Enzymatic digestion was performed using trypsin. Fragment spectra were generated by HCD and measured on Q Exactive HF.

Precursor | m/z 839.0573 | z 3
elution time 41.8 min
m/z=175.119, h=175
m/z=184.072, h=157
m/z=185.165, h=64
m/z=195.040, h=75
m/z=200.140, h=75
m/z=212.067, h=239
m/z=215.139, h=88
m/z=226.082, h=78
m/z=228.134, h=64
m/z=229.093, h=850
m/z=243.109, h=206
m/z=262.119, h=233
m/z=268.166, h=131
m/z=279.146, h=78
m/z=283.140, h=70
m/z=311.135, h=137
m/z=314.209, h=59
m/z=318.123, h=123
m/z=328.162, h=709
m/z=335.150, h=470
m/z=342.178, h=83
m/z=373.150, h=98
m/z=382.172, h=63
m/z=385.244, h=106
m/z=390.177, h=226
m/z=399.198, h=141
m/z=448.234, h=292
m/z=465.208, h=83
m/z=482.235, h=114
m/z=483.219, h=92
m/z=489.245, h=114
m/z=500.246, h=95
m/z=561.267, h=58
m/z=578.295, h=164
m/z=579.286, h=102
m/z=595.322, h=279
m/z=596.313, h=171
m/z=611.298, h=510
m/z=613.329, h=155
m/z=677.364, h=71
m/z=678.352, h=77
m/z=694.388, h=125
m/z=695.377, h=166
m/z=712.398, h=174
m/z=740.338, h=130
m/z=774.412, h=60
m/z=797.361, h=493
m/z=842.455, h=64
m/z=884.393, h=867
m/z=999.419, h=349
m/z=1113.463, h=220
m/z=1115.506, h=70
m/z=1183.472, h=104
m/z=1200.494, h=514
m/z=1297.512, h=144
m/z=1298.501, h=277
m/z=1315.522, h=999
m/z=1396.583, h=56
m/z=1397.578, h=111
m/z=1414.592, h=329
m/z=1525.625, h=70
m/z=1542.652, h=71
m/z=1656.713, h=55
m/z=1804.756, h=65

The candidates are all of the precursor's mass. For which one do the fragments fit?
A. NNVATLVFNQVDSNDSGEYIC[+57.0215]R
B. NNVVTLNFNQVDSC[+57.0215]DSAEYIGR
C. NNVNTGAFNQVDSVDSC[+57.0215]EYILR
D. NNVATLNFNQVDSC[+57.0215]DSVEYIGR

Answer: A, NNVATLVFNQVDSNDSGEYIC[+57.0215]R.

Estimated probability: 0.99
Marked peaks:
175.119 y1
200.140 internal QV-CO
212.067 b2-NH3
215.139 internal TL
228.134 internal QV
229.093 b2
243.109 internal NQ
262.119 internal FN
311.135 b3-NH3
314.209 internal TLV
318.123 y2-NH3
328.162 b3
335.150 y2
342.178 internal NQV
382.172 b4-NH3
385.244 internal VATL
390.177 y6-H2O²⁺
399.198 b4
448.234 y3
482.235 b5-H2O
483.219 b5-NH3
489.245 internal VFNQ
500.246 b5
595.322 b6-H2O
611.298 y4
613.329 b6
694.388 b7-H2O
695.377 b7-NH3
712.398 b7
740.338 y5
797.361 y6
884.393 y7
999.419 y8
1113.463 y9
1183.472 y10-NH3
1200.494 y10
1297.512 y11-H2O
1298.501 y11-NH3
1315.522 y11
1396.583 y12-H2O
1414.592 y12
1525.625 y13-NH3
1542.652 y13